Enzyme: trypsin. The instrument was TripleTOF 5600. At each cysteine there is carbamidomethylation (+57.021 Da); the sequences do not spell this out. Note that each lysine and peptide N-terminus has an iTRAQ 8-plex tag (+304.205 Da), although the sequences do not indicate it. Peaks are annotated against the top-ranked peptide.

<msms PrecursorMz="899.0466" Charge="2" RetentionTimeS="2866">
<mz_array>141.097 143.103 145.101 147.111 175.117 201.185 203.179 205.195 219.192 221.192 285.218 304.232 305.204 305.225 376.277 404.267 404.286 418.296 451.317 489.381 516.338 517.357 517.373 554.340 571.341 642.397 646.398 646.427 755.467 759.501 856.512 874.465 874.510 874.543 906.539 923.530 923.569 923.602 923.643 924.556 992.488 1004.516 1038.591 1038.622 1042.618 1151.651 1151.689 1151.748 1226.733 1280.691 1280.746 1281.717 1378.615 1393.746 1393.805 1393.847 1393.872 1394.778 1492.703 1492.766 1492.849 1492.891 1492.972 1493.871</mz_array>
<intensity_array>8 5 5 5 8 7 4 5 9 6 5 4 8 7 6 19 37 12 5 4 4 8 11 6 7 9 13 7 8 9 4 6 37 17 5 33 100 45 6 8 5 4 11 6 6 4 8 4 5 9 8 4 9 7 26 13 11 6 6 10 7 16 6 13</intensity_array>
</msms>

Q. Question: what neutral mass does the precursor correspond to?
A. 1796.079 Da, obtained as 2 × (m/z − 1.00728).

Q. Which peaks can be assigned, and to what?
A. 175.117 y1 | 642.397 y6 | 755.467 y7 | 923.569 y9 | 1038.591 y10 | 1151.689 y11 | 1280.746 y12 | 1393.805 y13 | 404.286 b1 | 517.357 b2 | 646.398 b3 | 759.501 b4 | 874.510 b5 | 1042.618 b7 | 1226.733 b9 | 554.340 y5-NH3 | 906.539 y9-NH3 | 856.512 b5-H2O

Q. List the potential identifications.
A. VLELDPALAPIVSR (99%)

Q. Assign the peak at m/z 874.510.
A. m/z 874.510 is due to b5, that is, the first 5 residues (VLELD), charge 1+.

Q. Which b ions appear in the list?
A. b1, b2, b3, b4, b5, b7 and b9.

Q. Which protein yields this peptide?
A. peptidylprolyl isomerase (AIP, A0ABI7YWV5), residues 291 to 304.

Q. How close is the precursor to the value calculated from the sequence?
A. The theoretical value, m/z 899.0430, yields a relative error of +4.0 ppm.